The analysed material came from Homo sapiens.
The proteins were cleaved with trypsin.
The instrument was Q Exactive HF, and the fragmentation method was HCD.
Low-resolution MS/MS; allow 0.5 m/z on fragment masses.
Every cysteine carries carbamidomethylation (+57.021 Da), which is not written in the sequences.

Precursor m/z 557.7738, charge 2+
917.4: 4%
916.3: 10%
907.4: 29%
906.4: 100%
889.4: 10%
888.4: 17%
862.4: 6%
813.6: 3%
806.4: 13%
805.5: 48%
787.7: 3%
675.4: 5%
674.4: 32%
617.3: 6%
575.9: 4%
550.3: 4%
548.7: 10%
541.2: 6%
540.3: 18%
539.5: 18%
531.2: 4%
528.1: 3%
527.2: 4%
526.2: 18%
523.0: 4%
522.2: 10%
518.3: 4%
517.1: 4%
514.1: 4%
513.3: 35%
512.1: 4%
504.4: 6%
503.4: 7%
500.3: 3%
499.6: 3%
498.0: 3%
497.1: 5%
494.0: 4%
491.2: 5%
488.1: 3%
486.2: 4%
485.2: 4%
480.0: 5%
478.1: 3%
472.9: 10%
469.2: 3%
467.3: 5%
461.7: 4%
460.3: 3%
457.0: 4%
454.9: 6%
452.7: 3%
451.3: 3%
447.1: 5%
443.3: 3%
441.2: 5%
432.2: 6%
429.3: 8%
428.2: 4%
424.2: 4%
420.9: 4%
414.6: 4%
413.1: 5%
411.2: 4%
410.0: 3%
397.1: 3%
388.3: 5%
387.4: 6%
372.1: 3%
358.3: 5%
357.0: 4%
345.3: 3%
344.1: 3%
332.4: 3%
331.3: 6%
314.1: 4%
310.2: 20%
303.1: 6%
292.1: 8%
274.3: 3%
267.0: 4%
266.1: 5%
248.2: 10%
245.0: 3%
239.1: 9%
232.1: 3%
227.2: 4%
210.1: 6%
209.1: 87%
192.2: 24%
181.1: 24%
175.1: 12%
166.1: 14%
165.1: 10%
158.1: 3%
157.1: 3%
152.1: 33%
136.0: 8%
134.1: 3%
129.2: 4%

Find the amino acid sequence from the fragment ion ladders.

The precursor has m/z 557.7738 and charge 2+, which gives a neutral mass of 1113.533 Da.

y ions in order from the C-terminus, measured from water plus a proton (19.018):
y1 175.1: +156.1 = R
y2 232.1: +57.0 = G
y3 331.3: +99.2 = V
y4 432.2: +100.9 = T
y5 503.4: +71.2 = A
y6 617.3: +113.9 = N
y7 674.4: +57.1 = G
y8 805.5: +131.1 = M
y9 906.4: +100.9 = T
Remainder from the last y ion to MH+: 208.1 = possibly A + H (order not shown)

The b series goes from the N-terminus, and its starting value is a proton (1.007):
b2 209.1: +208.1 = possibly A + H (order not shown)
b3 310.2: +101.1 = T
b4 441.2: +131.0 = M

Together the steps give [gap 208.1]TMGNATVGR, with each open stretch written as its mass.

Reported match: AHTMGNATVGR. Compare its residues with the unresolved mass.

208.1 Da is AH, whose residues add up to 208.096.
The whole peptide comes to 1113.535 Da, against 1113.533 measured.

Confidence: confident, 99%
Identified fragments:
| m/z | ion |
|---|---|
| 157.1 | y1-18 |
| 175.1 | y1 |
| 181.1 | a2 |
| 209.1 | b2 |
| 232.1 | y2 |
| 292.1 | b3-18 |
| 310.2 | b3 |
| 314.1 | y3-17 |
| 331.3 | y3 |
| 432.2 | y4 |
| 441.2 | b4 |
| 503.4 | y5 |
| 513.3 | y10-18^2 |
| 522.2 | y10^2 |
| 548.7 | p-18^2 |
| 617.3 | y6 |
| 674.4 | y7 |
| 675.4 | y7 isotope |
| 805.5 | y8 |
| 806.4 | y8 isotope |
| 888.4 | y9-18 |
| 906.4 | y9 |
| 907.4 | y9 isotope |